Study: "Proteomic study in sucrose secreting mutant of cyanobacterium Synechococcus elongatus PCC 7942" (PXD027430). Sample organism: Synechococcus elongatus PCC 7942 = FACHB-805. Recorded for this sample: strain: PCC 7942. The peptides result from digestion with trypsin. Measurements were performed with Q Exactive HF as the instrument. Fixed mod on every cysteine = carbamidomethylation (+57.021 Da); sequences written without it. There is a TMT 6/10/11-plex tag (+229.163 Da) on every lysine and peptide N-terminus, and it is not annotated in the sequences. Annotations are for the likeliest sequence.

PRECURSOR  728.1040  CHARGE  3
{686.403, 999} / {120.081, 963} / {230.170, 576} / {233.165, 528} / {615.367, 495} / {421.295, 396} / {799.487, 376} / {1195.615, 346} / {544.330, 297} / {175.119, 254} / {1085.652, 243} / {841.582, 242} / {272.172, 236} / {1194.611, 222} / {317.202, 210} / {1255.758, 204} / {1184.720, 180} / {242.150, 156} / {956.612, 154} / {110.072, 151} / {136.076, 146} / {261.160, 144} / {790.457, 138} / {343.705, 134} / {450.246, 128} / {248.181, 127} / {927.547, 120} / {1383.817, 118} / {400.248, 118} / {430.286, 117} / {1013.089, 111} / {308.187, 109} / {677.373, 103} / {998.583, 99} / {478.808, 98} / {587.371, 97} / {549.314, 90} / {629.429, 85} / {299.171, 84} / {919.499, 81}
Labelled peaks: 175.119 (y1 +R), 272.172 (y2 +P), 629.429 (y3 +K), 841.582 (y5 +LV), 421.295 (y5++), 956.612 (y6 +D), 478.808 (y6++), 1085.652 (y7 +E), 1184.720 (y8 +V), 1255.758 (y9 +A), 1383.817 (y10 +Q), 317.202 (b1 +S), 430.286 (b2 +I), 544.330 (b3 +N), 615.367 (b4 +A), 686.403 (b5 +A), 799.487 (b6 +I), 927.547 (b7 +Q), 998.583 (b8 +A), 587.371 (a4), 242.150 (internal-IQ), 299.171 (internal-INA), 230.170 (cleaved tag)
Leading candidate: SINAAIQAVEDLVKPR, probability 0.99
PTMs: only the fixed ones
Theoretical neutral mass: 2181.2887 Da
Mass error: +0.7 ppm
Cleavages seen: 14 of 15
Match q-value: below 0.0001
Stretches of unproven order: L12-V13